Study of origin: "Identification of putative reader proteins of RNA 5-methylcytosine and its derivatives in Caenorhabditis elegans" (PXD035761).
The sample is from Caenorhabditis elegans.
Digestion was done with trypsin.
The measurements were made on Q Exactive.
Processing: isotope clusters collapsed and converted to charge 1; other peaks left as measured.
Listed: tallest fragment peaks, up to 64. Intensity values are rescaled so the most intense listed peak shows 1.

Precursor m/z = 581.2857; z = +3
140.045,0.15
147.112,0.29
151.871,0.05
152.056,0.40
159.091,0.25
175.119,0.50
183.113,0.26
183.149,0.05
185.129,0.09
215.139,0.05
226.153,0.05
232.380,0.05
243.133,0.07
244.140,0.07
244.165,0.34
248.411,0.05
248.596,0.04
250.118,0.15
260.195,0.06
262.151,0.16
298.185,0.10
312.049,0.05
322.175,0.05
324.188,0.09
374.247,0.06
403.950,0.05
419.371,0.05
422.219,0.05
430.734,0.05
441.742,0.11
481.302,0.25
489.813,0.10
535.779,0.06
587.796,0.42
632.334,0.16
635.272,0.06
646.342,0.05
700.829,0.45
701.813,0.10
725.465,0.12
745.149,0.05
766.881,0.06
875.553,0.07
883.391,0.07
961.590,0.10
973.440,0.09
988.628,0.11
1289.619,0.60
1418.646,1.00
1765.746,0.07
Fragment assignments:
y1 +K	147.112
y3 +AR	374.247
y5 +EE	632.334
y7^2+ +HL	441.742
y9^2+ +YE	587.796
y10 +D	1289.619
y11 +E	1418.646
b3 +(-17.03)-QVI	324.188
y11-18^2+	700.829
a2	183.113
int IE-28	215.139
int IE	243.133
Candidates, best first:
#1 (-17.03)-QVIEDYEHLEEARK (confidence 99%)
Mods: cyclisation to pyroglutamate on the N-terminus
Formula: C76H116N20O27
Calculated monoisotopic mass: 1740.8319 Da
Precursor mass error: +1.9 ppm
Share of listed intensity explained: 46%
Bonds covered: 7 of 13
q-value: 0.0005
Taxon: Caenorhabditis elegans
Precursor neutral mass: 1740.835 Da
Order taken from the database: Q1-I3, Y6-E7, H8-L9, A12-R13